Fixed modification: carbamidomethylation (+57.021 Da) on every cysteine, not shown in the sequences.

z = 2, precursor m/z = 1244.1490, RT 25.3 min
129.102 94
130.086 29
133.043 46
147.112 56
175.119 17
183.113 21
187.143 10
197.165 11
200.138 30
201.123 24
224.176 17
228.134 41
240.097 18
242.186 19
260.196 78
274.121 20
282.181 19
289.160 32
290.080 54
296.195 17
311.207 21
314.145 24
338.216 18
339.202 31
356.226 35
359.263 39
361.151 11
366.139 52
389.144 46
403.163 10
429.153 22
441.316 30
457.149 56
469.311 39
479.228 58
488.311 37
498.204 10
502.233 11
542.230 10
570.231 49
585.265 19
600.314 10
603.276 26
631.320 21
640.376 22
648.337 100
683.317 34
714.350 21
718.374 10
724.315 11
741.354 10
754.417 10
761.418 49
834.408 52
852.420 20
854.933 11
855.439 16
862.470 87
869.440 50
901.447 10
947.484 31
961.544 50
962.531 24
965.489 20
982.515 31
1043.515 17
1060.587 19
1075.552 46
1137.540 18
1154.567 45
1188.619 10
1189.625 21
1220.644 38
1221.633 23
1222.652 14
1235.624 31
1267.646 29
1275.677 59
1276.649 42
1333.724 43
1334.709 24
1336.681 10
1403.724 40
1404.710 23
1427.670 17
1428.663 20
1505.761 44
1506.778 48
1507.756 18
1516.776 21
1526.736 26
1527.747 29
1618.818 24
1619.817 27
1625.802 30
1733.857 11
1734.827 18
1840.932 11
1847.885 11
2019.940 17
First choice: KLNLGNNDLGDLCVVTLCEVLK
Probability: 0.99
Modified residues: only the fixed ones; Molecular formula: C106H183N29O35S2; Mass error: -1.5 ppm; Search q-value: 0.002; Protein: NACHT, LRR and PYD domains-containing protein 3 (Nlrp3, Q8R4B8); Protein positions: 970-991; Protein's organism: Mus musculus
Assigned peaks:
ion	m/z
y1-H2O+	129.102
y1-NH3+	130.086
imm C(cam)	133.043
y1+	147.112
VT-H2O internal	183.113
LN-CO internal	200.138
VT internal	201.123
b2-H2O+	224.176
LN internal	228.134
b2+	242.186
y2+	260.196
LC internal	274.121
CE internal	290.080
b3-H2O+	338.216
b3-NH3+	339.202
b3+	356.226
y3+	359.263
DLC internal	389.144
LCE internal	403.163
a4+	441.316
b4+	469.311
y4+	488.311
LCEV internal	502.233
y5-NH3+	631.320
b6+	640.376
y5+	648.337
b13++	714.350
b7+	754.417
y6+	761.418
b8-NH3+	852.420
b16-H2O++	854.933
b16-NH3++	855.439
y7+	862.470
b8+	869.440
y8+	961.544
b9-NH3+	965.489
b9+	982.515
y9+	1060.587
b11-NH3+	1137.540
b11+	1154.567
y10+	1220.644
precursor-NH3++	1235.624
b12+	1267.646
y11+	1333.724
b13+	1427.670
b13+ iso1	1428.663
y13+	1505.761
b14+	1526.736
b14+ iso1	1527.747
y14+	1618.818
y14+ iso1	1619.817
b15+	1625.802
y15+	1733.857
y16+	1847.885

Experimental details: Material from Mus musculus was analysed. Digestion of the proteins employed trypsin. Acquired on Q Exactive HF with HCD.